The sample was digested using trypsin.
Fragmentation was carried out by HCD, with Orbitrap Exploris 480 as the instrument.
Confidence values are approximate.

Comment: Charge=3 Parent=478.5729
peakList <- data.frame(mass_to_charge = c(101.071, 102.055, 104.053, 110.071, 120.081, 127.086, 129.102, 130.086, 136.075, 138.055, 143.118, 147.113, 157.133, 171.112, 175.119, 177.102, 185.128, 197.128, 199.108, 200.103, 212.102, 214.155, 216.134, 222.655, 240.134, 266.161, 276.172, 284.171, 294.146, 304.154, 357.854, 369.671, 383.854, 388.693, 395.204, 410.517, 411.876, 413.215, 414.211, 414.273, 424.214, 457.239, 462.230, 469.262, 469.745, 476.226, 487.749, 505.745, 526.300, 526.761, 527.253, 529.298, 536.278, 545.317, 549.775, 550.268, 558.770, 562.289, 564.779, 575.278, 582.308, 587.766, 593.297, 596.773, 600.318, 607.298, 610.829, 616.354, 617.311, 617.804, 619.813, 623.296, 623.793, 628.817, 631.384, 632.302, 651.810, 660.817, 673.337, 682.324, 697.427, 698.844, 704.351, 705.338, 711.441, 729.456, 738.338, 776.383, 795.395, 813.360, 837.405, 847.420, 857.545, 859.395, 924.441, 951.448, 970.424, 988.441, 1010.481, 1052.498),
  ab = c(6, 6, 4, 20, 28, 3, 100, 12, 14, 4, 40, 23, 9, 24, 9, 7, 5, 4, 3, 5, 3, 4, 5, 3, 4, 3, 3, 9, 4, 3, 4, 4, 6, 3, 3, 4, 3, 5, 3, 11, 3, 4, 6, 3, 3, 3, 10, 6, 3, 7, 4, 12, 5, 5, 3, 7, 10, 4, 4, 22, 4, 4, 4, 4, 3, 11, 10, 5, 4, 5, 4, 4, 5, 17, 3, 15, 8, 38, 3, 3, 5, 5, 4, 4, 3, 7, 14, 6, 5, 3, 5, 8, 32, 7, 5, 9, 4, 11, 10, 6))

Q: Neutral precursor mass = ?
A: (m/z − 1.00728) × 3 = 1432.697 Da.

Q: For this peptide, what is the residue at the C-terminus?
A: R = arginine.

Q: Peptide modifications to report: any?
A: Yes. The peptide carries the following: carbamidomethylation on C10.

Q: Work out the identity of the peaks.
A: y1 175.119, y5 607.298, y5²⁺ 304.154, y6 738.338, y6²⁺ 369.671, y7 837.405, y8 951.448, y8²⁺ 476.226, y9 1052.498, y10²⁺ 575.278, y10³⁺ 383.854, y11²⁺ 632.302, b2 171.112, y11-H2O²⁺ 623.296, y11-NH3²⁺ 623.793, a2 143.118, M immonium 104.053

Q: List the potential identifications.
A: AVNPTNVMGC[+57.0215]SKR
How sure: 0.99
Probably mixed in: LGFKEGEM[+15.9949]IEHK [z=3] - y1 147.113, y2 284.171, y3 413.215, y4 526.300, y5 673.337, y7 859.395, y8 988.441